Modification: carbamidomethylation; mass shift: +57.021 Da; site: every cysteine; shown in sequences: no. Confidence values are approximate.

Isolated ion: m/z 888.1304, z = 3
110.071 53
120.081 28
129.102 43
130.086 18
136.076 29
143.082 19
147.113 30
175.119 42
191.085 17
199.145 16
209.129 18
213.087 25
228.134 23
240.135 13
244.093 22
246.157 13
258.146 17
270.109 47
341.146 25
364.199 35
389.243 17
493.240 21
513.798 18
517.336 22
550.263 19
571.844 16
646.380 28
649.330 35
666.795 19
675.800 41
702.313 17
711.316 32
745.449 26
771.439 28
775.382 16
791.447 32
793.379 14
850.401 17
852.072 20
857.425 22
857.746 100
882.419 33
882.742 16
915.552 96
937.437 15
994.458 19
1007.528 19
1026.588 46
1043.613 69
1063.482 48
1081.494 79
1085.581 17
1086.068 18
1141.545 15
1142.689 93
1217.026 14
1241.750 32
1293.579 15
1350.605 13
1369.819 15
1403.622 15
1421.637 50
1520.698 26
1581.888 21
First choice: (+42.01)-ALHEGVGSGSGSPDGAVVQGLVEKLEK
Probability correct: 0.75
Observed mass: 2661.369 Da
Assigned peaks:
y8 915.552
y10 1142.689
b12 1081.494
y9 1043.613
imm. H 110.071
b16 1421.637
b12-H2O 1063.482
int PDG 270.109
y9-NH3 1026.588
y1-H2O 129.102
b15++ 675.800
b6 649.330
b3 364.199
y15++ 791.447
y11 1241.750
b16++ 711.316
y1 147.113
y5 646.380
y6 745.449
b17 1520.698
int PDGA 341.146
int PD 213.087
int VQ 228.134
int DGA 244.093
y4 517.336
b4 493.240
y15 1581.888
b5 550.263
b15-H2O++ 666.795
y21++ 1007.528
b11 994.458
b2-H2O 209.129
y1-NH3 130.086
y9-NH3++ 513.798
y3 389.243
b16-H2O++ 702.313
y23++ 1085.581
b9 850.401
y2-H2O 258.146
b8-H2O 775.382
a2 199.145
y10++ 571.844
b16-H2O 1403.622
b14 1293.579
y13 1369.819
b10 937.437
b8 793.379
b15 1350.605

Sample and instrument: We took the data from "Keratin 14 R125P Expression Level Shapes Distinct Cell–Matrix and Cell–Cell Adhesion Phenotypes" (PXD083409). Organism(s): Homo sapiens. Experimental condition: material: integrin adhesion complexes from keratinocytes; time: 72 h culture; extract: DTBP-crosslinked integrin adhesion complex isolation, in-gel trypsin digestion. The sample was digested using trypsin. The peptides were measured on Q Exactive HF.